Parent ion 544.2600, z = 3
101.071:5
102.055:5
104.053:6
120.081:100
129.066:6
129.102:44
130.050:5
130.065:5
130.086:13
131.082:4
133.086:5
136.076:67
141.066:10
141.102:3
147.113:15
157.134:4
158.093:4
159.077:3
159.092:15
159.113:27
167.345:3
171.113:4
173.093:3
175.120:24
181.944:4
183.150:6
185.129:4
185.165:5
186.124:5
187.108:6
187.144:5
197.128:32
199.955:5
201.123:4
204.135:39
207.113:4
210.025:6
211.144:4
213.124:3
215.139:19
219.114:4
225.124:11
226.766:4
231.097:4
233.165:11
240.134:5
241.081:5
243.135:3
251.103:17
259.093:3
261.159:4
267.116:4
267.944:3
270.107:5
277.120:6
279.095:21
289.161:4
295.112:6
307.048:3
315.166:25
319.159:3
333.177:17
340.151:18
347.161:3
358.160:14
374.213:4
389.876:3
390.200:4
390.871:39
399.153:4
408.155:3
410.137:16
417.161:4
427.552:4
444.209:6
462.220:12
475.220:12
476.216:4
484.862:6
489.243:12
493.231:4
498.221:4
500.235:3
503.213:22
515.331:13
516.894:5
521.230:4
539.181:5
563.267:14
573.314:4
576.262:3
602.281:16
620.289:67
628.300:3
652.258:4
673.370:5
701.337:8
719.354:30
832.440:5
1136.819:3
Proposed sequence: EIDYMFLVGTEEGK, probability 0.99
Modifications: none; Calculated monoisotopic mass: 1629.7596 Da; Bond coverage: 12 of 13; Species: Homo sapiens; Order not fixed by the main ion series: E1-I2
Peak identities:
147.113: y1
204.135: y2
333.177: y3
462.220: y4
563.267: y5
620.289: y6
719.354: y7
832.440: y8
243.135: b2
358.160: b3
521.230: b4
652.258: b5
129.102: y1-18
130.086: y1-17
186.124: y2-18
187.108: y2-17
315.166: y3-18
444.209: y4-18
602.281: y6-18
628.300: y11-18^2
225.124: b2-18
340.151: b3-18
503.213: b4-18
102.055: a1
215.139: a2
493.231: a4
131.082: internal GT-28
141.066: internal GT-18
159.077: internal GT
231.097: internal TE
233.165: internal FL-28
241.081: internal EE-18
251.103: internal DY-28
259.093: internal EE
261.159: internal FL
267.116: internal YM-28
279.095: internal DY
295.112: internal YM
410.137: internal DYM
417.161: internal GTEE
104.053: immonium M
120.081: immonium F
136.076: immonium Y

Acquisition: The material is from Homo sapiens. Experimental condition: material: ejaculated spermatozoa. Digestion enzyme: trypsin. Ions fragmented via HCD.